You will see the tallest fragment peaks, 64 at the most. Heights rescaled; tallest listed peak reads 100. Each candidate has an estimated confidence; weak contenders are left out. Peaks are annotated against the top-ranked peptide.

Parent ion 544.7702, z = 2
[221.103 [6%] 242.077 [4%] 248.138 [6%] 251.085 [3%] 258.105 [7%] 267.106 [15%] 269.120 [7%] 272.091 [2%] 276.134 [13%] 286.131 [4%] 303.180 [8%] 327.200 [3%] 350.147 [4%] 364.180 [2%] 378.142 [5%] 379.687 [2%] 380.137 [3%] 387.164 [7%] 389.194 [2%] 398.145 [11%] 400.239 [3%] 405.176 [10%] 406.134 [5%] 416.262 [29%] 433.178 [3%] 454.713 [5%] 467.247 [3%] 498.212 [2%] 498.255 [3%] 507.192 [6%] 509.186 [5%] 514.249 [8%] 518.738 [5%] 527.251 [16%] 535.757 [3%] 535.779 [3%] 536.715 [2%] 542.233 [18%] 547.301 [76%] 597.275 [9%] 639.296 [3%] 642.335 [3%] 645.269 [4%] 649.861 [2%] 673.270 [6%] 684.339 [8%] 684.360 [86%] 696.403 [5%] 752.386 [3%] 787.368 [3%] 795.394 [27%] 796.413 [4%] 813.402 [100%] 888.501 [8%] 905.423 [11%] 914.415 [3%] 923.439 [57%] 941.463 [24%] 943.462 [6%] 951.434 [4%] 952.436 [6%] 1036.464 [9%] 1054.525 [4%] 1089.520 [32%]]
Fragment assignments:
y2	303.180
y3	416.262
y4	547.301
y5	684.360
y6	813.402
y7	941.463
b2	276.134
b3	405.176
b4	542.233
b5	673.270
b7	914.415
y6-H2O	795.394
y7-H2O	923.439
b3-H2O	387.164
a2	248.138
precursor-H2O(2+)	535.757
internal EH	267.106
Hits: {"FQEHMIQR": "99%"}
Chemical formula: C47H73N15O13S; Calculated mass: 1087.5233 Da; Share of listed intensity explained: 65%; Bonds covered: 7 of 7; Residues whose order the peaks leave open: none

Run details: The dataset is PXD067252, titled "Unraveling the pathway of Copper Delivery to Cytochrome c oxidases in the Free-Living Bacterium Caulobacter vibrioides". Species of origin: Caulobacter vibrioides NA1000. Sample details: strain: NA1000; material: whole cells. Digestion: trypsin. Measurements were performed with timsTOF Pro as the instrument.